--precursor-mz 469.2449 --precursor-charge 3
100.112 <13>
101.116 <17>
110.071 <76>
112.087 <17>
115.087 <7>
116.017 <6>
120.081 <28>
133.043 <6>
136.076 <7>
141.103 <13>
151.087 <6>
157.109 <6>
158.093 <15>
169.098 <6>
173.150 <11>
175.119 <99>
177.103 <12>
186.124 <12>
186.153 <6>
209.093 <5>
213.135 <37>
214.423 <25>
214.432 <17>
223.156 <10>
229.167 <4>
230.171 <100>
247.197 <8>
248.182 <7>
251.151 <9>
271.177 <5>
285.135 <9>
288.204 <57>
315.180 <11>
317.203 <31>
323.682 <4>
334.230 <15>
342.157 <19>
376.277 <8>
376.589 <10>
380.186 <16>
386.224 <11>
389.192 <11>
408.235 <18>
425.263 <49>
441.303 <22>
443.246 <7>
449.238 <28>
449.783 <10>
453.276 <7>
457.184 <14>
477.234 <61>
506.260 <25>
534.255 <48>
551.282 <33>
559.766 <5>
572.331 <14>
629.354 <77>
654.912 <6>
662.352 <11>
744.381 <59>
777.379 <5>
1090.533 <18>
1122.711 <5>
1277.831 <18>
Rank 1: SC[Carbamidomethyl]GK[TMT6plex]DGFHIR
P(correct): 0.99
Modified residues: carbamidomethylation on C2 and a TMT 6/10/11-plex tag on K4
Formula: C57[13C]4H97N18[15N]O17S
Calculated monoisotopic mass: 1404.7135 Da
Precursor mass error: -0.5 ppm
Organism: Homo sapiens
Neutral mass: 1404.713 Da
Order taken from the database: S1-K4
Peak identities: tag ion (230.17) | y1 (175.12) | y5 (629.35) | Imm-H (110.07) | y6 (744.38) | y2 (288.20) | y3 (425.26) | y3++ (213.14) | Imm-F (120.08) | GFH internal (342.16) | y3-NH3 (408.24) | Imm-R-NH3 (112.09) | b5-H2O++ (380.19) | y1-NH3 (158.09) | DGFH internal (457.18) | y4 (572.33) | b5++ (389.19) | b4 (662.35) | y5++ (315.18) | HI-CO internal (223.16) | FH internal (285.14) | HI internal (251.15) | y1-H2O (157.11) | Imm-C(cam) (133.04) | y2-NH3 (271.18) | b5 (777.38) | b8++ (559.77)

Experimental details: The material is from Homo sapiens. The protease used was trypsin. The mass spectrometer used for acquisition was Q Exactive HF-X. Fragments with a clear isotope pattern were recalculated as singly charged ions.